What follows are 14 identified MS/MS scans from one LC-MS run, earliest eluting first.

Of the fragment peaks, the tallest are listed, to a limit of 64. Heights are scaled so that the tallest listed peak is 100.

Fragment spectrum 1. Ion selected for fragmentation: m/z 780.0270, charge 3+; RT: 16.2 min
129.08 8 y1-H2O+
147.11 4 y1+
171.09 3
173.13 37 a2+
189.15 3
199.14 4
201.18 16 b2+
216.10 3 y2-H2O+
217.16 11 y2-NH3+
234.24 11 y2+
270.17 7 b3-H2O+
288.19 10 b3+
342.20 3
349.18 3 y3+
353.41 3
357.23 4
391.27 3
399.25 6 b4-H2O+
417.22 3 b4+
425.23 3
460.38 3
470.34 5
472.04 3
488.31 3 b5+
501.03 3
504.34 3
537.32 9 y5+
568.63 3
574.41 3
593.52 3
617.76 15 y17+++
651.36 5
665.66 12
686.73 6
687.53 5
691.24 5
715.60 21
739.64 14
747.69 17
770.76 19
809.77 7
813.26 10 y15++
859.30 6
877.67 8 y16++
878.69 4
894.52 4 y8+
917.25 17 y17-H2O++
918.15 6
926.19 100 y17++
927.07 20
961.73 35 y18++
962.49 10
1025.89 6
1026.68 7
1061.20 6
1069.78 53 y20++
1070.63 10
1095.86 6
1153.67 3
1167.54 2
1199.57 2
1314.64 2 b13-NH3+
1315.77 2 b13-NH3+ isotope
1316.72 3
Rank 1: SLSEAPEDTSTRGLNQDSTDSK (99%)
Share of listed intensity explained: 60%

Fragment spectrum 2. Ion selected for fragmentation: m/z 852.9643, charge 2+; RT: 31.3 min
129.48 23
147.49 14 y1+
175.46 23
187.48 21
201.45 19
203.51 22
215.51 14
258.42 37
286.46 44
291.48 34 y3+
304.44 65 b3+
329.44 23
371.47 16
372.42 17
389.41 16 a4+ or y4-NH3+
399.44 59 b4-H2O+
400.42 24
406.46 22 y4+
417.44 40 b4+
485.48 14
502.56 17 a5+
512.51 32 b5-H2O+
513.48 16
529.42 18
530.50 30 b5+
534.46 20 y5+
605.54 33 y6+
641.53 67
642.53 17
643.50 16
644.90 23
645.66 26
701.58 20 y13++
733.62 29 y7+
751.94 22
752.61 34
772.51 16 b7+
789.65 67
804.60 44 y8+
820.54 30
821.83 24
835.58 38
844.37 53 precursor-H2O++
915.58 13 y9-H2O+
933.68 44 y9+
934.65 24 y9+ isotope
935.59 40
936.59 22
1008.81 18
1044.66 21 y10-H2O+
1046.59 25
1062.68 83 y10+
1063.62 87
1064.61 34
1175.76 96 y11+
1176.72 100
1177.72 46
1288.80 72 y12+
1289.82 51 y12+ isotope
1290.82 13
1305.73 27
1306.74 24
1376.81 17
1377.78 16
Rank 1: AMTILLEEAKAKDSGK (99%)
Share of listed intensity explained: 45%

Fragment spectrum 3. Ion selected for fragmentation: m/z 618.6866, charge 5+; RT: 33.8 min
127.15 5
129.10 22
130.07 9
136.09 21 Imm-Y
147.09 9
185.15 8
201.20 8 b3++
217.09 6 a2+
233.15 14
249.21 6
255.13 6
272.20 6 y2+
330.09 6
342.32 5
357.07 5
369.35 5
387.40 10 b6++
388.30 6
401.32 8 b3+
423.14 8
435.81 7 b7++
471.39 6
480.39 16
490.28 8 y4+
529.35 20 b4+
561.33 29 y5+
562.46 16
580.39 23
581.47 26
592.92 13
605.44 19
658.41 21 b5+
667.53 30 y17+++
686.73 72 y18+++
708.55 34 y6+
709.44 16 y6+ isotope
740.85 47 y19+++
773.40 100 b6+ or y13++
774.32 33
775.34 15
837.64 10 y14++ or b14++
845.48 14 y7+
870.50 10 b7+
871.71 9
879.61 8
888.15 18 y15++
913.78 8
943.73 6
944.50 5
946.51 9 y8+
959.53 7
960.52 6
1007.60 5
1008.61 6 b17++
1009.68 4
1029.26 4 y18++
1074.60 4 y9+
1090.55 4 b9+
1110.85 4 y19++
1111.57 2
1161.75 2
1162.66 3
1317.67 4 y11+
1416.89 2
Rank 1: DERQEDPYGPQTKEVNEQTHFASMPR (99%)
Share of listed intensity explained: 60%

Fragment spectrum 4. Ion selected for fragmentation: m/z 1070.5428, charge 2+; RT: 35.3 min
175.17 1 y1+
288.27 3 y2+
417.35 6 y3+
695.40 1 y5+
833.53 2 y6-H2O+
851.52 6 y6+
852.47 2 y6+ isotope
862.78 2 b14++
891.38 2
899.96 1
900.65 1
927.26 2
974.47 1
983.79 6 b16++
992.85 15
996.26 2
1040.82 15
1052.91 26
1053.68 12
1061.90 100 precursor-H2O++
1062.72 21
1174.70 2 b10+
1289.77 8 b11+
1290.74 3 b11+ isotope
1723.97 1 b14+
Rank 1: LVEAIRTNYNDRYDEIR (90%)
Share of listed intensity explained: 59%

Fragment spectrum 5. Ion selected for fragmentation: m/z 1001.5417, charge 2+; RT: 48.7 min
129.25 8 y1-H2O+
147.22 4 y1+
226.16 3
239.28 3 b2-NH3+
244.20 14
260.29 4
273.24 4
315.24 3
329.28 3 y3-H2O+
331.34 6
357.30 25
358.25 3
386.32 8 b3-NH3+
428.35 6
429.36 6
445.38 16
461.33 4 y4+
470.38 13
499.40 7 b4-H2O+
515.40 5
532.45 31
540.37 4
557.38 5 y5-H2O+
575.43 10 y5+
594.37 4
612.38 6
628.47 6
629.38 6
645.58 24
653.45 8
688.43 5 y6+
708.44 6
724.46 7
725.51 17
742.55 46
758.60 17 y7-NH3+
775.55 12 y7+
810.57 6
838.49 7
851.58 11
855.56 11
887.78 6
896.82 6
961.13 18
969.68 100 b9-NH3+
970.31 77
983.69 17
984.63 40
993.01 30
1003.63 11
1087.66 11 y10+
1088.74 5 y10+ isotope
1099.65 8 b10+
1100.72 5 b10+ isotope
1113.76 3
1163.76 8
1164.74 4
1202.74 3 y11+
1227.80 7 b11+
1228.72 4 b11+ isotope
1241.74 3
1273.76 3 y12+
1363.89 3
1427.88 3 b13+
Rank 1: VRM(ox)NVLADALKSINNAEK (99%)
Share of listed intensity explained: 31%

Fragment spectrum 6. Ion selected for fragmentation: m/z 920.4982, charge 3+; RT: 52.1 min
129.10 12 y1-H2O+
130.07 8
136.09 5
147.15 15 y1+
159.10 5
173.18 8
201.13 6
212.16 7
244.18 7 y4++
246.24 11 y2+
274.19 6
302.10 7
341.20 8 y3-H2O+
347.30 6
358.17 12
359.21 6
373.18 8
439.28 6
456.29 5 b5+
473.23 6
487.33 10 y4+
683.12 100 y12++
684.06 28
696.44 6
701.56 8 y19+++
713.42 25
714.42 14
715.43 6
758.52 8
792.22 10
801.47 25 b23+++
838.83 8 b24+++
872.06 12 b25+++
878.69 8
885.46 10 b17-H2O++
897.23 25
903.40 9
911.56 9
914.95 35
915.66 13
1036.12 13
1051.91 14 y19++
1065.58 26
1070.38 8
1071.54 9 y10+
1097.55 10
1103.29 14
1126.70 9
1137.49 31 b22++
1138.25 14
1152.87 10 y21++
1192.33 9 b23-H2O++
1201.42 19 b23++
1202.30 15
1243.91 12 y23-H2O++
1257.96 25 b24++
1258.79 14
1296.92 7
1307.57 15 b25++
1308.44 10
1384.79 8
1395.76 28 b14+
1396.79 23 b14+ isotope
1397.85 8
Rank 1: APSSLSDAVPQRADHRVVGTIDQLVK (90%)
Share of listed intensity explained: 49%

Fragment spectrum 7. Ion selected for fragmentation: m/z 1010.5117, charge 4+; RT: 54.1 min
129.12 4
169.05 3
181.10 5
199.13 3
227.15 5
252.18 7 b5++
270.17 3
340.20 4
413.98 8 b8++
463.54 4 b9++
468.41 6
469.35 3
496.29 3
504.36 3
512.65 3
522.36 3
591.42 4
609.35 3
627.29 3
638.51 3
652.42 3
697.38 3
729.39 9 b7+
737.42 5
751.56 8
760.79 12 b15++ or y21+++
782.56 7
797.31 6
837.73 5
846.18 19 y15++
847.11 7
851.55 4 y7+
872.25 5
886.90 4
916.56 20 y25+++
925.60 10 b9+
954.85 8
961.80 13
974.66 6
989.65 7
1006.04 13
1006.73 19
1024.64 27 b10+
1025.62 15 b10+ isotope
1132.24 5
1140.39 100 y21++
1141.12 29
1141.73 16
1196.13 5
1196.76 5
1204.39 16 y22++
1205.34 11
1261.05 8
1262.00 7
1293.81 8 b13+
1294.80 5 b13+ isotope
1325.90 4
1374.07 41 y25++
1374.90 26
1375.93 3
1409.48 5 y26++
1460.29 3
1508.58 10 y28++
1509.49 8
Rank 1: SSVKTPEPVVPTAPELQPSTSTDQPVTSEPTYQATRGR (90%)
Share of listed intensity explained: 51%

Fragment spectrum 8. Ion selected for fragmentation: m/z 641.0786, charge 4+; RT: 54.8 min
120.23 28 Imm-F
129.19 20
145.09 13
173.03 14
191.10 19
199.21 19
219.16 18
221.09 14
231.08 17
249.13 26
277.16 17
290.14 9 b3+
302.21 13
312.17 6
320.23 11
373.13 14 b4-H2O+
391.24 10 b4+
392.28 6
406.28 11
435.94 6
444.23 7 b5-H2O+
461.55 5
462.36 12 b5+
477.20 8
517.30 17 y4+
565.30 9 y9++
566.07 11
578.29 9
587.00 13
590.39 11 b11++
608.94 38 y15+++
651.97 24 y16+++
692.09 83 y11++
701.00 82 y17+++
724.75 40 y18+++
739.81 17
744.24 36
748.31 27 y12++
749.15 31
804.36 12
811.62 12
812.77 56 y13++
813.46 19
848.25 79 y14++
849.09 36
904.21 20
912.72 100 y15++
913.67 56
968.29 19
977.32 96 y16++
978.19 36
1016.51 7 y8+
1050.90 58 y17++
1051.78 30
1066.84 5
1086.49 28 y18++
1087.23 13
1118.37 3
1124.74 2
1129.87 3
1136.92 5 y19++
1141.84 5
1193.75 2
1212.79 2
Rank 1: AAFTAFEEAQLPRLKQENPNMR (99%)
Share of listed intensity explained: 57%

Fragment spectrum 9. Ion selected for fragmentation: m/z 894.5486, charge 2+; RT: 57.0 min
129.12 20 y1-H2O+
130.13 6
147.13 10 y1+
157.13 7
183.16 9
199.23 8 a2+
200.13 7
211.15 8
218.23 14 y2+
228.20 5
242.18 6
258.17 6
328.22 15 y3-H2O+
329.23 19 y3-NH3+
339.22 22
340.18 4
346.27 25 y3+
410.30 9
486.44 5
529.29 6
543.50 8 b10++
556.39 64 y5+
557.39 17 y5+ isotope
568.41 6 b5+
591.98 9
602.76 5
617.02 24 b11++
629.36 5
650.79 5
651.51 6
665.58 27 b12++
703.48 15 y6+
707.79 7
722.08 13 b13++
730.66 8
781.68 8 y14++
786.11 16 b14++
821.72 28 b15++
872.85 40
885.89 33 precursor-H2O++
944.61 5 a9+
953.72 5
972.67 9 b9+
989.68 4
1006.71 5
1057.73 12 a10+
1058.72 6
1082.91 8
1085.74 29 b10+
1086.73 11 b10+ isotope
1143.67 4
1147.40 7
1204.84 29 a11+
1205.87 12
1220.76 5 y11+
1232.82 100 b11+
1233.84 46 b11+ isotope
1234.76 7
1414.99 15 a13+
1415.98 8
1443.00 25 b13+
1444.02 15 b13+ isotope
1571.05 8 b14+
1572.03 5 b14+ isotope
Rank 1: LLKGRGVTFLFPIQAK (99%)
Share of listed intensity explained: 73%

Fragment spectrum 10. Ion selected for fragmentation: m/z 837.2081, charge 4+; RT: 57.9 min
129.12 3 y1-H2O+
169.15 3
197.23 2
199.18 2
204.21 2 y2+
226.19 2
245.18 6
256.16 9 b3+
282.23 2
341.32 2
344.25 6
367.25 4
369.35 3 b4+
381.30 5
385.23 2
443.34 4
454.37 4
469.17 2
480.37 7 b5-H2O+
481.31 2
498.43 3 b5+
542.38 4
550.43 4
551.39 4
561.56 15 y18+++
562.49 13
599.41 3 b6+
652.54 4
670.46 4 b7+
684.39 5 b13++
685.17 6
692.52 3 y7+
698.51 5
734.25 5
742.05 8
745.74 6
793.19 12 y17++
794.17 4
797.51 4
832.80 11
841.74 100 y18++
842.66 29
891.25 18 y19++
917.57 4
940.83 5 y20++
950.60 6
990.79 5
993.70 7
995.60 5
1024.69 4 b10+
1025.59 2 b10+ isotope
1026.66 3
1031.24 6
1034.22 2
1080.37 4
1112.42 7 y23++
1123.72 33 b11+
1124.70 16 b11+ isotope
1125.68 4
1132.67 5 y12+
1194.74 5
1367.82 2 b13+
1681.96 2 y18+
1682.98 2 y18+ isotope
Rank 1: AAILETAPKEVPM(ox)VVVPPVGAKGNTPATGTTQGK (90%)
Share of listed intensity explained: 56%

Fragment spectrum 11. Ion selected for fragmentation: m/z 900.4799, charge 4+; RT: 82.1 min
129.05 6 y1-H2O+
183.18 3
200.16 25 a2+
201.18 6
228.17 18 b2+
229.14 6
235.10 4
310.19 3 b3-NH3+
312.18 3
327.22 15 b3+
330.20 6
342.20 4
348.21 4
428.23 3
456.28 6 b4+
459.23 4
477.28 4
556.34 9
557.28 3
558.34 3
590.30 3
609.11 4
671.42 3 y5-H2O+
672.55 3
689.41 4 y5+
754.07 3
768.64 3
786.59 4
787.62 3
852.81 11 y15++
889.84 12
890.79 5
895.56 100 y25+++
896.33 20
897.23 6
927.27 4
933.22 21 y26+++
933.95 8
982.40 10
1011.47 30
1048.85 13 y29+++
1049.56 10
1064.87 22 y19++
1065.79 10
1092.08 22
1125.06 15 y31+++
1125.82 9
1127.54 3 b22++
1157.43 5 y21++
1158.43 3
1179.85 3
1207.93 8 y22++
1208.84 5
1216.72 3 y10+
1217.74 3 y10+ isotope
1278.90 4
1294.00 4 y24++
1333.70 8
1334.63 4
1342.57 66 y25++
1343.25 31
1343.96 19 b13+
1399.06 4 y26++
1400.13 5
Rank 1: NLVELSFLPGDTGKPDVLSASLEGQLTKQEERK (90%)
Share of listed intensity explained: 56%

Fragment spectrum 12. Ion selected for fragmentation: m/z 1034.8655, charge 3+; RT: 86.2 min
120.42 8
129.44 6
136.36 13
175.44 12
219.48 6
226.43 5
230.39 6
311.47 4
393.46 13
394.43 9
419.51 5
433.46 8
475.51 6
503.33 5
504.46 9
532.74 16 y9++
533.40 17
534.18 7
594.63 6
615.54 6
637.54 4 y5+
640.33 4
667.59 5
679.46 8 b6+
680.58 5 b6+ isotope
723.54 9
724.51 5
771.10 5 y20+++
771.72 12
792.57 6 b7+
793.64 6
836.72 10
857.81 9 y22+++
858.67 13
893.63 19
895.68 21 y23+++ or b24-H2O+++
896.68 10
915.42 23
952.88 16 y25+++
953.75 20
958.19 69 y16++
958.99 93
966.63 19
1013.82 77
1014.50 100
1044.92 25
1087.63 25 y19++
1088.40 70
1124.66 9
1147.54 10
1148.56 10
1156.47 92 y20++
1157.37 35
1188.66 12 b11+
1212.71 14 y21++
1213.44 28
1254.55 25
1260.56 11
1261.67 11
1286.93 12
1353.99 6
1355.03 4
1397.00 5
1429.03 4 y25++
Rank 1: FVDGLM(ox)IHSGDPVNYYVDTAVRHVLLR (90%)
Share of listed intensity explained: 27%

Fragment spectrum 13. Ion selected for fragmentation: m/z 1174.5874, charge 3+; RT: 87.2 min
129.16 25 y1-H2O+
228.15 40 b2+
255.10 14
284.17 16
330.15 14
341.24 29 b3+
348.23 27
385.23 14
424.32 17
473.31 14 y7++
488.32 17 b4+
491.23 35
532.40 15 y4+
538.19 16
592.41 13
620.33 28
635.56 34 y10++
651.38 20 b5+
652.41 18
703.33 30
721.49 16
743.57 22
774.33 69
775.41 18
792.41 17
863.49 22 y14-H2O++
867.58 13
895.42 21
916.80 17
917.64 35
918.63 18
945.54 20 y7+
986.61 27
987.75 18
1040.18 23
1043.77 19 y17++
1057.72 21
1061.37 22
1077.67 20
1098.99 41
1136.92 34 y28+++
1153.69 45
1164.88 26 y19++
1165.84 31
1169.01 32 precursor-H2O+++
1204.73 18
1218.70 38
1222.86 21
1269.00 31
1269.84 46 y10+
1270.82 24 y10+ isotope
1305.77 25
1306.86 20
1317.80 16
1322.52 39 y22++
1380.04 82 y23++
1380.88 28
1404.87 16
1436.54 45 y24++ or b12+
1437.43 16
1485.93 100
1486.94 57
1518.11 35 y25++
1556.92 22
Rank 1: LNLM(ox)YIDSIDLEKITETEDPVKFHEAWQK (90%)
Share of listed intensity explained: 35%

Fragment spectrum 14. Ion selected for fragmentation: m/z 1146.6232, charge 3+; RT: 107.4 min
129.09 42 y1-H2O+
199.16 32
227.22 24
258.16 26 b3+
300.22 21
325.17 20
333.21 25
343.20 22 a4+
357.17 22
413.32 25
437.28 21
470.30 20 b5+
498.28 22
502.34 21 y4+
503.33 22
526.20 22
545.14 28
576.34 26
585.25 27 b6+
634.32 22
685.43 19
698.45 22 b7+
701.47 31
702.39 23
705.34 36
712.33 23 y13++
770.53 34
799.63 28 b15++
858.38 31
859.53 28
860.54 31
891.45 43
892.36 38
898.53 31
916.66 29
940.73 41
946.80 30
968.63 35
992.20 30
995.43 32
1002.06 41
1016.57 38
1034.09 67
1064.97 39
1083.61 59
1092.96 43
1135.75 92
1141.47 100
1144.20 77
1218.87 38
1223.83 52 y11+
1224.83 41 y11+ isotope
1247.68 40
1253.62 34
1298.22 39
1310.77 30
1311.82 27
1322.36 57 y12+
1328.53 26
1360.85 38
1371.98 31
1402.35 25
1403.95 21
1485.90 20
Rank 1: LSGIVDIKNGFLLLNDSNTTVLGGEVEHLIEK (90%)
Share of listed intensity explained: 17%

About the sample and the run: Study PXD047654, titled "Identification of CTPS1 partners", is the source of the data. In terms of species, the sample is from Homo sapiens. The study asks which proteins associate with the CTP synthetase CTPS1. GFP-tagged CTPS1 or GFP alone was stably expressed in CTPS1-knockout HEK293T cells and pulled down with anti-GFP beads for interactor identification by LC-MS/MS, with four independent samples per bait. Sample details: strain: HEK293T; material: cells; extract: GFP-Trap immunoprecipitate, on-bead tryptic digest. Proteins were cut into peptides with trypsin. These are HCD spectra acquired on Orbitrap Fusion. Fragment masses are of low resolution, good to about 0.5 m/z.